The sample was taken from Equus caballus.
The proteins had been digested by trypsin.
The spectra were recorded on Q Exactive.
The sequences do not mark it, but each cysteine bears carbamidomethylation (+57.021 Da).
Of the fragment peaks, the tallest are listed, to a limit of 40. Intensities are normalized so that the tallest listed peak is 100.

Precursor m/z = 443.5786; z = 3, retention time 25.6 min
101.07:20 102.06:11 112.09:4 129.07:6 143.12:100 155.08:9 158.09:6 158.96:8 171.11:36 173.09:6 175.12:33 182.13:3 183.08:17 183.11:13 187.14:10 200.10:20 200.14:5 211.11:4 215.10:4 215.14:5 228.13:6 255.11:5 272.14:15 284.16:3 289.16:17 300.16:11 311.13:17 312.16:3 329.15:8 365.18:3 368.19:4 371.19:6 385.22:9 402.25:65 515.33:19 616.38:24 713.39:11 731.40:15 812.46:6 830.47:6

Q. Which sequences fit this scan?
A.
  GLEAQVDTILNR 99%

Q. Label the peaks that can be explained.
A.
y1 +R: 175.12
y2 +N: 289.16
y3 +L: 402.25
y4 +I: 515.33
y5 +T: 616.38
y6 +D: 731.40
y7 +V: 830.47
b2 +GL: 171.11
b3 +E: 300.16
b4 +A: 371.19
y1-NH3: 158.09
y2-NH3: 272.14
y3-NH3: 385.22
y6-H2O: 713.39
y7-H2O: 812.46
a2: 143.12
internal TI-CO: 187.14
internal AQ: 200.10
internal QV-CO: 200.14
internal VD: 215.10
internal TI: 215.14
internal QV: 228.13
internal EAQ-H2O: 311.13
internal EAQ: 329.15
Q immonium: 101.07
E immonium: 102.06
R-NH3 immonium: 112.09

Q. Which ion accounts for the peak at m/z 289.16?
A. m/z 289.16 is labelled y2, which refers to the last 2 residues (NR), charge 1+.

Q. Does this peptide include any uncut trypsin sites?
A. It has none.

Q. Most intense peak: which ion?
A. The peak at m/z 143.12 is a2: the first 2 residues (GL), charge 1+, minus CO.